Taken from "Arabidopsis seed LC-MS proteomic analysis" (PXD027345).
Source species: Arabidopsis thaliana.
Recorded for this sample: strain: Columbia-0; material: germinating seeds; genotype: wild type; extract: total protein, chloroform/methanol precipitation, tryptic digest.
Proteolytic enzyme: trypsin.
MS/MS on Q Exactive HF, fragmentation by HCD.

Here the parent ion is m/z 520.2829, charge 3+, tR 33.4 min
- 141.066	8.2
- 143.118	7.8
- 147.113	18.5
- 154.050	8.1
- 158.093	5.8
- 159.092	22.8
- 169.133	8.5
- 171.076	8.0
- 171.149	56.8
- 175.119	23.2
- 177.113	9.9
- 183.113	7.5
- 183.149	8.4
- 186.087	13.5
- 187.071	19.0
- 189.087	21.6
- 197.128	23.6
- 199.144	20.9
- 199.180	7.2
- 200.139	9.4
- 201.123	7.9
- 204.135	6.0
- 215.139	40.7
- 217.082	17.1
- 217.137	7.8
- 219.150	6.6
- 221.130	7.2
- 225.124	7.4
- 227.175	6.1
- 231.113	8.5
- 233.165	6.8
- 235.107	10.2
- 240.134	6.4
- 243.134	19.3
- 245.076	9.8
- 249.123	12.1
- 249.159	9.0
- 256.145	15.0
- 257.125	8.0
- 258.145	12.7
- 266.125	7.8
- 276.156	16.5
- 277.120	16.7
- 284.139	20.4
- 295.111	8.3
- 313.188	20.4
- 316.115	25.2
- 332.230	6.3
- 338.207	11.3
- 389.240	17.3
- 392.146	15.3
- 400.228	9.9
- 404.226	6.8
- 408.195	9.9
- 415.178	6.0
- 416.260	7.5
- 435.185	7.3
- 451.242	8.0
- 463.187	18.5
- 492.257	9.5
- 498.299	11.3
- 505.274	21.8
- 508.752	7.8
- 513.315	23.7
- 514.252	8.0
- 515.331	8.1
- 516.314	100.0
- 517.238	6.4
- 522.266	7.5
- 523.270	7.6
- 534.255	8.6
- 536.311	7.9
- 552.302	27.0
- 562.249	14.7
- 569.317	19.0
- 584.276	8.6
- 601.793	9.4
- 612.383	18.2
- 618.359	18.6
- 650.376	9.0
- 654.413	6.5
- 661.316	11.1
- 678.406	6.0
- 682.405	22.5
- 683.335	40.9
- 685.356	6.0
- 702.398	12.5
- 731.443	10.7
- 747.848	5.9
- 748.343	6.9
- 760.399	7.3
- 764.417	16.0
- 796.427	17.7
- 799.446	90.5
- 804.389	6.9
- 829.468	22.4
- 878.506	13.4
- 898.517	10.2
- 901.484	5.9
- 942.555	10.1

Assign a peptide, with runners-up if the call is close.
1) VVADEFVPWPSKGK (near certain, 99%)

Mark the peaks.
* 147.11 = y1
* 159.09 = imm(W)
* 171.15 = a2
* 199.14 = b2
* 204.14 = y2
* 313.19 = int(PSK)
* 316.12 = int(ADE)
* 332.23 = y3
* 392.15 = int(DEF)
* 400.23 = y7^2+
* 463.19 = int(ADEF)
* 498.30 = y5-H2O
* 514.25 = b5
* 516.31 = y5
* 661.32 = b6
* 702.40 = y6
* 760.40 = b7
* 799.45 = y7
* 898.52 = y8

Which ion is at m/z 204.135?
m/z 204.135 represents y2, namely the last 2 residues (GK), charge 1+.

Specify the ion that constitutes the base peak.
The peak at m/z 516.314 comes from y5, that is, the last 5 residues (PSKGK), charge 1+.

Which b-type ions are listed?
b2, b5, b6 and b7.